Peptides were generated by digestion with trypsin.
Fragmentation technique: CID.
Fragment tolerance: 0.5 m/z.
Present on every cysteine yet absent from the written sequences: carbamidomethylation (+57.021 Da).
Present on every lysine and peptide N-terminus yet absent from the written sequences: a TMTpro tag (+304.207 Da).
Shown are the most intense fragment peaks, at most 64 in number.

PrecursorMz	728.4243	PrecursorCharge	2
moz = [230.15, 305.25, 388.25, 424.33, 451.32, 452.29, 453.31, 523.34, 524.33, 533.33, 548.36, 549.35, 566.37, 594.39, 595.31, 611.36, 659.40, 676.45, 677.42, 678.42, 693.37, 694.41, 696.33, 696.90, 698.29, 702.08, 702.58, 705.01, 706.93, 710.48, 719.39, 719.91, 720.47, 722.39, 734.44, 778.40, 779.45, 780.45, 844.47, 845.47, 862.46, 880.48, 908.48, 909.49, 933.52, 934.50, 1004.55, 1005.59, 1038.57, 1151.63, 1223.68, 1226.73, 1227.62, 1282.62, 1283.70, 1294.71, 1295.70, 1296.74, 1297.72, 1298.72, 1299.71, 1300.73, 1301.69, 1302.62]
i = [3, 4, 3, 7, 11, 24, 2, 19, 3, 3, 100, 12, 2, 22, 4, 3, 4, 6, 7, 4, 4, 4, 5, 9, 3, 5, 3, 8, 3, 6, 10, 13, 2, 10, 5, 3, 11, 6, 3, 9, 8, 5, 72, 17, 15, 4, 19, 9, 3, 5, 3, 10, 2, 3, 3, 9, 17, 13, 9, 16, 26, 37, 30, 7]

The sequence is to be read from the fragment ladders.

Given a precursor m/z of 728.4243 and a charge of 2+, the neutral mass equals 1454.834 Da.

y fragments, read from the C-terminus, starting with one water and one proton (19.018):
y1 451.32: +432.30 = K(+304.21)
y2 548.36: +97.04 = P
y3 677.42: +129.06 = E
y4 734.44: +57.02 = G
y5 862.46: +128.02 = Q
y6 933.52: +71.06 = A
y7 1004.55: +71.03 = A
MH+ exceeds the last y ion by 451.29, corresponding to F with the terminal +304.21

Take a proton (1.007) as the start and read the b series from the N-terminus:
b1 452.29: +451.28 = F with the terminal +304.21
b2 523.34: +71.05 = A
b3 594.39: +71.05 = A
b4 722.39: +128.00 = Q
b5 779.45: +57.06 = G
b6 908.48: +129.03 = E
The whole peptide (MH+ - H2O) lies 529.35 above the last b ion, matching a gap that may be K(+304.21) + P (this step gives no order)

The matched peptide is FAAQGEPK, calculated mass 1454.838 Da.

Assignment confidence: confident, 99%
Peaks accounted for:
  424.33 a(1)
  451.32 y(1)
  452.29 b(1)
  453.31 b(1) iso1
  523.34 b(2)
  524.33 b(2) iso1
  548.36 y(2)
  549.35 y(2) iso1
  566.37 a(3)
  594.39 b(3)
  595.31 b(3) iso1
  659.40 y(3)-H2O
  677.42 y(3)
  678.42 y(3) iso1
  694.41 a(4)
  719.39 precursor-H2O++
  722.39 b(4)
  734.44 y(4)
  779.45 b(5)
  780.45 b(5) iso1
  844.47 y(5)-H2O
  845.47 y(5)-NH3
  862.46 y(5)
  880.48 a(6)
  908.48 b(6)
  909.49 b(6) iso1
  933.52 y(6)
  934.50 y(6) iso1
  1004.55 y(7)